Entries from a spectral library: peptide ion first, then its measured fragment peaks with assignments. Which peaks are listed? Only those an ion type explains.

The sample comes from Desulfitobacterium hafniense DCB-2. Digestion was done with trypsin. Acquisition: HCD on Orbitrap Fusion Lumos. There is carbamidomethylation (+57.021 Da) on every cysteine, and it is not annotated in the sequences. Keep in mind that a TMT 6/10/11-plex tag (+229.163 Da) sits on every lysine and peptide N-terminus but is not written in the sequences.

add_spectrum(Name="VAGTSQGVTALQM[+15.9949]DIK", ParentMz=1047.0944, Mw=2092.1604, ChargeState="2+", peak_list=[(230.171, 100.0, "tag ion"), (242.150, 4.1, "int(LQ)"), (301.245, 39.0, "a1+"), (329.240, 38.9, "b1+"), (372.282, 4.6, "a2+"), (376.277, 46.0, "y1+"), (400.278, 25.9, "b2+"), (457.299, 14.3, "b3+"), (489.362, 64.8, "y2+"), (530.352, 7.7, "a4+"), (558.347, 19.2, "b4+"), (604.390, 13.6, "y3+"), (617.385, 5.8, "a5+"), (627.370, 3.5, "b5-H2O+"), (645.380, 16.4, "b5+"), (687.427, 14.5, "y4-CH4SO+"), (745.443, 6.9, "a6+"), (773.439, 15.4, "b6+"), (815.486, 16.0, "y5-CH4SO+"), (830.461, 26.1, "b7+"), (901.534, 10.7, "a8+"), (928.570, 10.2, "y6-CH4SO+"), (929.530, 19.9, "b8+"), (999.607, 10.2, "y7-CH4SO+"), (1012.570, 4.3, "b9-H2O+"), (1013.569, 5.4, "b9-H2O+ M+1"), (1030.577, 20.1, "b9+"), (1083.605, 6.8, "b10-H2O+"), (1084.604, 7.9, "b10-H2O+ M+1"), (1100.654, 12.1, "y8-CH4SO+"), (1101.615, 11.1, "b10+"), (1214.698, 13.6, "b11+"), (1215.701, 16.4, "b11+ M+1"), (1256.746, 5.6, "y10-CH4SO+"), (1257.749, 8.2, "y10-CH4SO+ M+1"), (1342.755, 4.0, "b12+"), (1540.819, 3.3, "b14-CH4SO+")])
ID confidence: confident

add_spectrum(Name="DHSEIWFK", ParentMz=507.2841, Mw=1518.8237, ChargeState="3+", peak_list=[(102.055, 7.7, "Imm-E"), (110.072, 62.5, "Imm-H"), (120.081, 13.0, "Imm-F"), (159.092, 65.0, "Imm-W"), (230.171, 63.9, "tag ion"), (241.633, 20.5, "b2++"), (276.144, 35.3, "b3-H2O++"), (285.149, 25.8, "b3++"), (340.666, 27.4, "b4-H2O++"), (345.199, 28.5, "b1+"), (349.671, 34.6, "b4++"), (376.278, 71.6, "y1+"), (454.263, 10.5, "a2+"), (482.258, 31.3, "b2+"), (523.347, 100.0, "y2+"), (551.280, 8.7, "b3-H2O+"), (569.291, 18.9, "b3+"), (670.339, 20.8, "a4+"), (698.334, 62.0, "b4+"), (709.427, 44.7, "y3+"), (783.422, 10.2, "a5+"), (811.418, 16.7, "b5+")])
ID confidence: confident

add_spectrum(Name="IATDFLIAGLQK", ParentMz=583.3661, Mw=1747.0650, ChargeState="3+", peak_list=[(120.081, 33.1, "Imm-F"), (230.171, 34.9, "tag ion"), (242.151, 6.2, "int(LQ)"), (244.159, 7.3, "y2-NH3++"), (343.257, 18.0, "b1+"), (376.278, 55.3, "y1+"), (414.293, 13.6, "b2+"), (487.310, 14.7, "y2-NH3+"), (504.337, 55.5, "y2+"), (617.420, 10.1, "y3+"), (630.370, 82.7, "b4+"), (674.444, 56.7, "y4+"), (745.479, 20.8, "y5+"), (749.442, 9.2, "a5+"), (777.439, 100.0, "b5+"), (890.524, 79.1, "b6+"), (1003.608, 7.7, "b7+")])
ID confidence: confident

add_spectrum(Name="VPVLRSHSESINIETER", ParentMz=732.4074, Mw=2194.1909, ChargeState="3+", peak_list=[(110.072, 23.0, "Imm-H"), (158.093, 6.3, "y1-NH3+"), (169.134, 8.4, "int(PV-CO)"), (175.119, 48.5, "y1+"), (197.129, 14.3, "int(PV)"), (228.135, 5.7, "int(IN)"), (230.171, 100.0, "tag ion"), (301.245, 42.7, "a1+"), (329.240, 50.3, "b1+"), (388.185, 5.9, "y3-NH3+"), (397.778, 7.0, "b5++"), (405.211, 16.9, "y3+"), (525.362, 10.2, "b3+"), (534.252, 5.7, "y4+"), (617.862, 6.0, "b9++"), (647.338, 6.0, "y5+"), (661.378, 11.8, "b10++"), (717.920, 8.1, "b11++"), (726.733, 13.1, "precursor-NH3+++"), (761.381, 11.3, "y6+"), (770.872, 6.1, "y13-NH3++"), (774.941, 25.5, "b12++"), (777.524, 6.8, "b5-NH3+"), (831.483, 6.4, "b13++"), (864.557, 6.2, "b6-NH3+"), (874.465, 8.5, "y7+"), (896.006, 5.8, "b14++"), (924.983, 7.0, "y16-H2O++"), (925.479, 10.3, "y16-NH3++"), (925.977, 15.2, "y16-NH3++ M+1"), (933.989, 66.3, "y16++"), (961.497, 19.3, "y8+"), (1090.539, 17.8, "y9+"), (1177.572, 25.3, "y10+"), (1314.633, 11.9, "y11+"), (1401.663, 20.2, "y12+")])
ID confidence: confident